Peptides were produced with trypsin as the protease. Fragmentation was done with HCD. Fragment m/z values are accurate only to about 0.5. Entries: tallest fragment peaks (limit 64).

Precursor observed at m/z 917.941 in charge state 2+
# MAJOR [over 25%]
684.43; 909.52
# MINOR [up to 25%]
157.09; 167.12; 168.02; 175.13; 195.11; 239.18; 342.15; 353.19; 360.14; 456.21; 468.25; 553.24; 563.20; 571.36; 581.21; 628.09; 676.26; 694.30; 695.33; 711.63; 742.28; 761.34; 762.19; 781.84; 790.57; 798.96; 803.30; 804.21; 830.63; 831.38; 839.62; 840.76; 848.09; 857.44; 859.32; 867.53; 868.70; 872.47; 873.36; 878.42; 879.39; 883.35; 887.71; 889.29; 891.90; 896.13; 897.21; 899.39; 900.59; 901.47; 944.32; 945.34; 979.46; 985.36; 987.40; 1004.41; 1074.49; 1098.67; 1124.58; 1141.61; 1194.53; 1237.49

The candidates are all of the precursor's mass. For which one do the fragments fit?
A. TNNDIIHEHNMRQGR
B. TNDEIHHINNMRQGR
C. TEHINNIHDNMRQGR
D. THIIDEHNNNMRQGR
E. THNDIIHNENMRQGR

Answer: E

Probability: 99%
Peak annotations: 157.09 (y1-18), 175.13 (y1), 239.18 (b2), 342.15 (y3-18), 353.19 (b3), 360.14 (y3), 468.25 (b4), 553.24 (a5), 563.20 (b5-18), 571.36 (y9(2+)), 581.21 (b5), 676.26 (b6-18), 684.43 (y11(2+)), 694.30 (b6), 695.33 (b6 isotope), 761.34 (y6), 762.19 (y6 isotope), 798.96 (y13(2+)), 831.38 (b7), 867.53 (y14(2+)), 872.47 (y7-18), 873.36 (y7-17), 945.34 (b8), 987.40 (y8-17), 1004.41 (y8), 1074.49 (b9), 1124.58 (y9-17), 1141.61 (y9), 1237.49 (y10-17)